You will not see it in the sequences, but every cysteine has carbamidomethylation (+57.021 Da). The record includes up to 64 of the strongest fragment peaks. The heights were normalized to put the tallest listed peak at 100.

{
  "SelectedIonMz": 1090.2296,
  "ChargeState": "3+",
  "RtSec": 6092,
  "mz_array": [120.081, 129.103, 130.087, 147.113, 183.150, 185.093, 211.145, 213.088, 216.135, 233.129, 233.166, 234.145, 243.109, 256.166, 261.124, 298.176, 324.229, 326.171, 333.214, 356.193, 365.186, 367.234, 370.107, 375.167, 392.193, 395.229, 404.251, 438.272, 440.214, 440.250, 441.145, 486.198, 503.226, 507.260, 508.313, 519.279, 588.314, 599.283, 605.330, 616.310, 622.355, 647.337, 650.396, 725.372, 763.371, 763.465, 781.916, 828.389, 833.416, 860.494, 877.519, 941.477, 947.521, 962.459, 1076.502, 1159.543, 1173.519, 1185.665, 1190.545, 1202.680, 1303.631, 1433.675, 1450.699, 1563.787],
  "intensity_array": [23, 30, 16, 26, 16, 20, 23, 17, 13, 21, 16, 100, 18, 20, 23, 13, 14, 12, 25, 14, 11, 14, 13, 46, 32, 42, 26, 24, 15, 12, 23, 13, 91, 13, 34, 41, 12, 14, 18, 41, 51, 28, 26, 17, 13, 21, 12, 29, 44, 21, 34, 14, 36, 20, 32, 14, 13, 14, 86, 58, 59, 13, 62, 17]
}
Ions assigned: 147.113 = y1 +K; 234.145 = y2 +S; 333.214 = y3 +V; 404.251 = y4 +A; 519.279 = y5 +D; 647.337 = y6 +Q; 833.416 = y7 +W; 962.459 = y8 +E; 1076.502 = y9 +N; 1190.545 = y10 +N; 1303.631 = y11 +I; 1450.699 = y12 +F; 1563.787 = y13 +L; 256.166 = b3 +AAL; 440.250 = b5 +PS; 877.519 = b9; 1202.680 = b12 +PDI; 129.103 = y1-H2O; 130.087 = y1-NH3; 216.135 = y2-H2O; 1173.519 = y10-NH3; 1433.675 = y12-NH3; 860.494 = b9-NH3; 183.150 = internal LP-CO; 185.093 = internal PS; 211.145 = internal LP; 213.088 = internal PD; 233.129 = internal PY-CO; 243.109 = internal NQ; 261.124 = internal PY; 298.176 = internal LPS; 324.229 = internal PIL; 326.171 = internal PDI; 356.193 = internal NQL; 375.167 = internal PYN; 395.229 = internal LPSP; 438.272 = internal PILN; 440.214 = internal LNPD; 503.226 = internal PYNQ; 508.313 = internal PSPIL; 616.310 = internal PYNQL; 622.355 = internal PSPILN; 120.081 = imm(F)
Call: AALPSPILNPDIPYNQLFINNEWQDAVSK selected as M+1 (confidence 0.90)
Modified residues: none
Elemental formula: C150H227N37O45
Monoisotopic mass: 3266.6612 Da
Share of listed intensity explained: 78%
Protein match: Aldehyde dehydrogenase X, mitochondrial (ALDH1B1, P30837)
Location: 23-51
Species: Homo sapiens
Neutral mass: 3267.667 Da (M+1 peak)

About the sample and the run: organism=Homo sapiens. Experimental condition: material: kidney tissue; method: LC-MS/MS, Q Exactive HF. Peptides were fragmented with HCD.